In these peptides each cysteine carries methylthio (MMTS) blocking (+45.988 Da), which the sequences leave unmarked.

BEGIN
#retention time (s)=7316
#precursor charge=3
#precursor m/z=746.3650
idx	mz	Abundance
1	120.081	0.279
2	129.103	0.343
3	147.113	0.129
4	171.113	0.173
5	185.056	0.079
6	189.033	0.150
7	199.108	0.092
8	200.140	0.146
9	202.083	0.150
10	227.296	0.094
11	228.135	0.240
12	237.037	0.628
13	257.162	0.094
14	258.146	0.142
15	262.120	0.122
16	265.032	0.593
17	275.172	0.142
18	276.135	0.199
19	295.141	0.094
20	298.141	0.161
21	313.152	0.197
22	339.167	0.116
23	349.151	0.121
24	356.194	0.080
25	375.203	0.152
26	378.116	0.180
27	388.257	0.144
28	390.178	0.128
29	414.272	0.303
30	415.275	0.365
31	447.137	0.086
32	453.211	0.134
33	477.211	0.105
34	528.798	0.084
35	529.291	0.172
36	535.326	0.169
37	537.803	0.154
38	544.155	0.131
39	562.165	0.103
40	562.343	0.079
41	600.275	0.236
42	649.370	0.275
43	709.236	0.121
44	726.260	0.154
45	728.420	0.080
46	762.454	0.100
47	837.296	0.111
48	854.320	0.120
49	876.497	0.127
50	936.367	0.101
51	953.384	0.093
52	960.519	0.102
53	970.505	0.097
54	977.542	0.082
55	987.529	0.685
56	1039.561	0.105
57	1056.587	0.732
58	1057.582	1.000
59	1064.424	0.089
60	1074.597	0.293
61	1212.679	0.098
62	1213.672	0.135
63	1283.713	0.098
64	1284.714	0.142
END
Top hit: none found
Measured neutral mass: 2236.073 Da

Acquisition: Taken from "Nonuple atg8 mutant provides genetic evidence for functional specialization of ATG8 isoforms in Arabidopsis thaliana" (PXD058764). In terms of species, the sample is from Arabidopsis thaliana. Sample details: strain: Col-0; material: seedlings, 7-day-old; extract: streptavidin pull-down of biotinylated proteins, on-bead trypsin digest. Protein cleavage by trypsin. Instrument: Orbitrap Exploris 480, HCD.